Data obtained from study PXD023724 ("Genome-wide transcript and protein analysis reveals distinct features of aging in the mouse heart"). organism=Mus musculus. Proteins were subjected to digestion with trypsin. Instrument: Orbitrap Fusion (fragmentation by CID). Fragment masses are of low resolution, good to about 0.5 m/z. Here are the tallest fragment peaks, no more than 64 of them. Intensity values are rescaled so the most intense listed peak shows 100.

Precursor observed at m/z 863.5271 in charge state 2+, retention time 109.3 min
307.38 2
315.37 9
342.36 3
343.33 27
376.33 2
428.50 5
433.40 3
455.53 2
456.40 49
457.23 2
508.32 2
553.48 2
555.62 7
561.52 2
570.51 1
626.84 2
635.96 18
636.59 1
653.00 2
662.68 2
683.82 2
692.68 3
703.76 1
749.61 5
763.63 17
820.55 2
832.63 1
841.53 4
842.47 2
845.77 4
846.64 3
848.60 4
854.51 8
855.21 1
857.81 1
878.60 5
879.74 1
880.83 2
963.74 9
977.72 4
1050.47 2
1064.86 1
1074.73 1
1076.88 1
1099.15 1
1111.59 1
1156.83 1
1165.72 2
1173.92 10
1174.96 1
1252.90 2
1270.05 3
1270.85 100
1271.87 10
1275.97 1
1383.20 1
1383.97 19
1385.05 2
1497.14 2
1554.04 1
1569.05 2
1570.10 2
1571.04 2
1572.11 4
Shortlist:
#1 [TMT6plex]-LLPPVVDTTQGK[TMT6plex], 0.99
Modifications: a TMT 6/10/11-plex tag on the N-terminus and a TMT 6/10/11-plex tag on K12 | Chemical formula: C73[13C]8H138N16[15N]2O22 | Monoisotopic mass: 1725.0442 Da | Precursor mass error: -2.6 ppm | Explained intensity: 79% | Bonds covered: 8 of 11 | Species: Mus musculus | Precursor neutral mass: 1725.040 Da
Peak annotations:
mz,ion
433.40,y2
561.52,y3
763.63,y5
878.60,y6
977.72,y7
1173.92,y9
1270.85,y10
635.96,y10^2
1383.97,y11
692.68,y11^2
343.33,b1
456.40,b2
553.48,b3
749.61,b5
848.60,b6
963.74,b7
1252.90,y10-H2O
315.37,a1
428.50,a2
457.23,b2 iso1
879.74,y6 iso1
1174.96,y9 iso1
1271.87,y10 iso1
1385.05,y11 iso1